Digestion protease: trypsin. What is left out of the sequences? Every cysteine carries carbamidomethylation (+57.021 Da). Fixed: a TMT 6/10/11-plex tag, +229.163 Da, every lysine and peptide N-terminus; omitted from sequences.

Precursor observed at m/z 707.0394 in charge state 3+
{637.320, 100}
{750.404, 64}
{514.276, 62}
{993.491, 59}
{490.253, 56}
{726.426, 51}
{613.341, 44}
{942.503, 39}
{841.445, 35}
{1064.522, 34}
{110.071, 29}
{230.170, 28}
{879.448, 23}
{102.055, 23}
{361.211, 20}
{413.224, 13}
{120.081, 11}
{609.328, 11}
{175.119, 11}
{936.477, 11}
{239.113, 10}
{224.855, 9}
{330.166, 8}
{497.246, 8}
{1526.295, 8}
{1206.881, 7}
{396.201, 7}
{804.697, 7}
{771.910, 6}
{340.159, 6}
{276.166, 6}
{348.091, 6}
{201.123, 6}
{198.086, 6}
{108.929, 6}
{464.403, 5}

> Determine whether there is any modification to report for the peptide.
None to report.

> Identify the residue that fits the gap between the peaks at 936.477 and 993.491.
Difference 57.014, in line with glycine (G) (residue mass 57.021).

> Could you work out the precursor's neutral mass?
The m/z less the proton mass (1.00728), all multiplied by 3, is 2118.096 Da.

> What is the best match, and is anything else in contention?
MEFLEGGALTDIVTHTR
Estimated probability: 0.99
Close rivals: none close

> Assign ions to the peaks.
* 102.055 = E immonium
* 110.071 = H immonium
* 120.081 = F immonium
* 175.119 = y1
* 201.123 = int VT
* 230.170 = cleaved tag
* 239.113 = int TH
* 276.166 = y2
* 330.166 = int LTD
* 340.159 = int THT
* 361.211 = b1
* 396.201 = y3-NH3
* 413.224 = y3
* 490.253 = b2
* 497.246 = y4-NH3
* 514.276 = y4
* 609.328 = a3
* 613.341 = y5
* 637.320 = b3
* 726.426 = y6
* 750.404 = b4
* 841.445 = y7
* 879.448 = b5
* 936.477 = b6
* 942.503 = y8
* 993.491 = b7
* 1064.522 = b8